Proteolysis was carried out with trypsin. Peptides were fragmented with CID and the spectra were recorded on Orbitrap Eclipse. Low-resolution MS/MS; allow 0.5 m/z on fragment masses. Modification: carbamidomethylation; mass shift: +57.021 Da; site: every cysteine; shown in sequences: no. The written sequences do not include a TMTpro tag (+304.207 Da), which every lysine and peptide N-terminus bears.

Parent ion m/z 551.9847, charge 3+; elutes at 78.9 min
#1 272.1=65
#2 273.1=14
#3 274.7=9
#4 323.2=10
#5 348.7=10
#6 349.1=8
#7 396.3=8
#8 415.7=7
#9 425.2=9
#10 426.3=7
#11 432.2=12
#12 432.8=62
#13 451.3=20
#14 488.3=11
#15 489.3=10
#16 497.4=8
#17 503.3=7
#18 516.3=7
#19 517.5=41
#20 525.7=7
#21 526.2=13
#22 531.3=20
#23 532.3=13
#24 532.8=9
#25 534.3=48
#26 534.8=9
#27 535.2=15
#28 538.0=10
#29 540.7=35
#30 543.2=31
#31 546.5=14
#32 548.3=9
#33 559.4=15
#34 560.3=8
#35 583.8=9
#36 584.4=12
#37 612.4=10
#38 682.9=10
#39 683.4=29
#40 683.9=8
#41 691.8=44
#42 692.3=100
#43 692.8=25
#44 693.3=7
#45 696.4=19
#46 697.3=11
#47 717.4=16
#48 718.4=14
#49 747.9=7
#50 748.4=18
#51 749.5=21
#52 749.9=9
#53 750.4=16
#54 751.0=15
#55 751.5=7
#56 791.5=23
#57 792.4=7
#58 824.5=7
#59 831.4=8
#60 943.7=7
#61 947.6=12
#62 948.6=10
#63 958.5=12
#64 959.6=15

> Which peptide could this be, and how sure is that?
- LLWLQHASEPR, confident

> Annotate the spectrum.
  272.1 y2
  348.7 y6(2+)
  415.7 b4(2+)
  488.3 y4
  503.3 a2
  531.3 b2
  548.3 b6(2+)
  559.4 y5
  583.8 b7(2+)
  682.9 b9-18(2+)
  692.3 b9(2+)
  696.4 y6
  697.3 y6 iso1
  717.4 b3
  824.5 y7
  958.5 b5

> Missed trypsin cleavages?
Zero.